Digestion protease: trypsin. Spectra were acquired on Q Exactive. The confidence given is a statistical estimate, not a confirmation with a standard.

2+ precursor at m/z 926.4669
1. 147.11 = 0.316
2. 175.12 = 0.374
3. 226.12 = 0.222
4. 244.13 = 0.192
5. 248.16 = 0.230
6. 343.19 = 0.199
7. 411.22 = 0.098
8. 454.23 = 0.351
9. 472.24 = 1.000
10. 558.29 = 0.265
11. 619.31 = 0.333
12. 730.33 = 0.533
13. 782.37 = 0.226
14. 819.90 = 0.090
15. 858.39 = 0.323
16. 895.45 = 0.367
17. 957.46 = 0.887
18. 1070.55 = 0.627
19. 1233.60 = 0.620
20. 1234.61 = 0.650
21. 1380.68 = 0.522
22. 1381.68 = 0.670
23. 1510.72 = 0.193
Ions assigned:
ion	m/z
y1 +K	147.11
y2 +T	248.16
y3 +Y	411.22
y4 +F	558.29
y6 +GD	730.33
y7 +Q	858.39
y8 +V	957.46
y9 +I	1070.55
y10 +Y	1233.60
y11 +F	1380.68
b3 +VDK	343.19
b4 +E	472.24
b5 +F	619.31
b6 +Y	782.37
b7 +I	895.45
b4-H2O	454.23
internal-DK	244.13
y10 13C	1234.61
y11 13C	1381.68
Leading candidate: VDKEFYIVQGDFYTK (almost certain, 99%)
Calculated monoisotopic mass: 1850.9091 Da
Precursor error: +5.5 ppm
Bond coverage: 11 of 14
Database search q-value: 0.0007
Neutral mass: 1850.919 Da
Order not shown by the fragments: V1-K3, G10-D11